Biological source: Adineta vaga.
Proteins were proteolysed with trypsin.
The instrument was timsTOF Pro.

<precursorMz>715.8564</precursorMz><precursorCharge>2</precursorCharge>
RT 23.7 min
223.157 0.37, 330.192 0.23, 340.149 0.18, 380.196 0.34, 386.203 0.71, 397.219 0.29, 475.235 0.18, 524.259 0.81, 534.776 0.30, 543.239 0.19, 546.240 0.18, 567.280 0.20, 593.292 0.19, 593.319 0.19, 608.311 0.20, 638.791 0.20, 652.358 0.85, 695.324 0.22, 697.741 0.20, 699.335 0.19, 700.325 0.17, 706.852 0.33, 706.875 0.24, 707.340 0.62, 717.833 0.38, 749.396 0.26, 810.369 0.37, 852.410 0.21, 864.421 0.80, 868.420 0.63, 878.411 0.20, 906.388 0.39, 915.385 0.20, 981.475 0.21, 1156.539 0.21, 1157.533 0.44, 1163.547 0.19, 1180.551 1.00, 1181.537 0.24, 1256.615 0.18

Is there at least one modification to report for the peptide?
No, none to report.

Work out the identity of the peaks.
567.280 → y4
810.369 → y6
1180.551 → y9
380.196 → b3
749.396 → b6
864.421 → b7
1156.539 → b9
386.203 → y3-18
223.157 → a2
706.852 → p-18(2+)
707.340 → p-17(2+)

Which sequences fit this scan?
1) HIEQLQDYEQK (90%)

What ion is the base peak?
m/z 1180.551 = y9; the last 9 residues (EQLQDYEQK), charge 1+.